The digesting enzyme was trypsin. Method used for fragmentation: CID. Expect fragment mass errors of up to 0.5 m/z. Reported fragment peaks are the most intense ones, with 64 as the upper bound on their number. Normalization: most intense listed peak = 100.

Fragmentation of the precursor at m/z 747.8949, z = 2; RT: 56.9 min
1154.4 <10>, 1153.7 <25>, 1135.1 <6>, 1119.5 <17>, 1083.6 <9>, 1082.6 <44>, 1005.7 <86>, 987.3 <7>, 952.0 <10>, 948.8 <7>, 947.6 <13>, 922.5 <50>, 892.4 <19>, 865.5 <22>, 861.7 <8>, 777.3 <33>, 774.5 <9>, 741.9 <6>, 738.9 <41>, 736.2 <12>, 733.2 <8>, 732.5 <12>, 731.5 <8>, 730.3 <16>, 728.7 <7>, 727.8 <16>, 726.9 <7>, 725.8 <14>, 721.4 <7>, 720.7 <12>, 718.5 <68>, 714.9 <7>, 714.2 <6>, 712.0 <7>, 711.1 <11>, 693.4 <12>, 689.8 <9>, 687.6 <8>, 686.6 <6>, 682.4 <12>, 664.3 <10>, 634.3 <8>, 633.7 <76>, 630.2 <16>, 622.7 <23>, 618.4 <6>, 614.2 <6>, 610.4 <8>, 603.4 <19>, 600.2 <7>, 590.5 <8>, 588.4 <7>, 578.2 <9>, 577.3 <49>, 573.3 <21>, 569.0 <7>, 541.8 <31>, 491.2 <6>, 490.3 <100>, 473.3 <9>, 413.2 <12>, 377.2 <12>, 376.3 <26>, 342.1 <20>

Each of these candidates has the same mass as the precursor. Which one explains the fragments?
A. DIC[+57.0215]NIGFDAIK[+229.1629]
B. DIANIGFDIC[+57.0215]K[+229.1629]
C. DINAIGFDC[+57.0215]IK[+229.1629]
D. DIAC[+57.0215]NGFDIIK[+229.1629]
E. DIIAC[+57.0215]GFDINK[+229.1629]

Selected: E, DIIAC[+57.0215]GFDINK[+229.1629]. How many b and y ions match? 3 for A, 4 for B, 4 for C, 3 for D and 19 for E.

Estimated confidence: 0.99
Peak assignments: 342.1 [b3], 376.3 [y1], 413.2 [b4], 473.3 [y2-NH3], 490.3 [y2], 491.2 [y2 isotope], 541.8 [y7²⁺], 573.3 [b5], 577.3 [y8²⁺], 603.4 [y3], 630.2 [b6], 633.7 [y9²⁺], 718.5 [y4], 738.9 [p-H2O²⁺], 777.3 [b7], 865.5 [y5], 892.4 [b8], 922.5 [y6], 1005.7 [b9], 1082.6 [y7], 1083.6 [y7 isotope], 1119.5 [b10], 1153.7 [y8]